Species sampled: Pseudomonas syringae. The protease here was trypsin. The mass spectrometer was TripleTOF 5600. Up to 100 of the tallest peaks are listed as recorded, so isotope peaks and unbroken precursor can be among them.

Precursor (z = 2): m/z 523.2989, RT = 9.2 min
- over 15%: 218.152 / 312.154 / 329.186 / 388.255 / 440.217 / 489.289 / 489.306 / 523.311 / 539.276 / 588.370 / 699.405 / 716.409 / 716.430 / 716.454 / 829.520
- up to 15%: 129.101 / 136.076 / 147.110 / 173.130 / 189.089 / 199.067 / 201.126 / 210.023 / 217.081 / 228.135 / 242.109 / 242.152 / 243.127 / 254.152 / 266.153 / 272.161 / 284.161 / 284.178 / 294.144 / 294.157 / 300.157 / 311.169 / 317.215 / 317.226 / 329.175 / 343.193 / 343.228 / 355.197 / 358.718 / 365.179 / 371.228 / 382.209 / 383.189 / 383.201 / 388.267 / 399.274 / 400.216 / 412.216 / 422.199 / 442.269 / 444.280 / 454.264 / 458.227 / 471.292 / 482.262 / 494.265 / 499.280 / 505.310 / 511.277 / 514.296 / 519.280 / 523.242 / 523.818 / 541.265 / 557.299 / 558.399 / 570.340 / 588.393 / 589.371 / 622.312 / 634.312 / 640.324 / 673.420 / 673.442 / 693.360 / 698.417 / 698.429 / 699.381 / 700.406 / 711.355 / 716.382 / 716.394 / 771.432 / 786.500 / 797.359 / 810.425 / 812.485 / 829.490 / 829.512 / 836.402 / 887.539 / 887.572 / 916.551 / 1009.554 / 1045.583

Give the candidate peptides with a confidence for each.
ESIQVTAVAK
Match probability: 0.99
Lower-ranked matches: none

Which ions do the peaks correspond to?
  588.37 y6
  489.31 y5
  716.43 y7
  699.41 y7-NH3
  440.22 b4-H2O
  312.15 b3-H2O
  218.15 y2
  388.26 y4
  539.28 b5-H2O
  829.51 y8
  272.16 internal VTA
  317.22 y3
  589.37 y6 iso1
  400.22 internal QVTA
  458.23 b4
  242.15 internal IQ
  1045.58 prec
  217.08 b2
  698.42 y7-H2O
  514.30 prec-H2O^2
  254.15 internal VTA-H2O
  147.11 y1
  129.10 y1-H2O
  358.72 y7^2
  700.41 y7-NH3 iso1
  916.55 y9
  189.09 a2
  371.23 y4-NH3
  810.43 b8-H2O
  812.49 y8-NH3
  640.32 b6-H2O
  228.14 internal QV
  557.30 b5
  201.13 y2-NH3
  471.29 y5-H2O
  711.36 b7-H2O

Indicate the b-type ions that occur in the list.
b2, b4 and b5.

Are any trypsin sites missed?
No site was missed.

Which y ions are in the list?
y1, y2, y3, y4, y5, y6, y7, y8 and y9.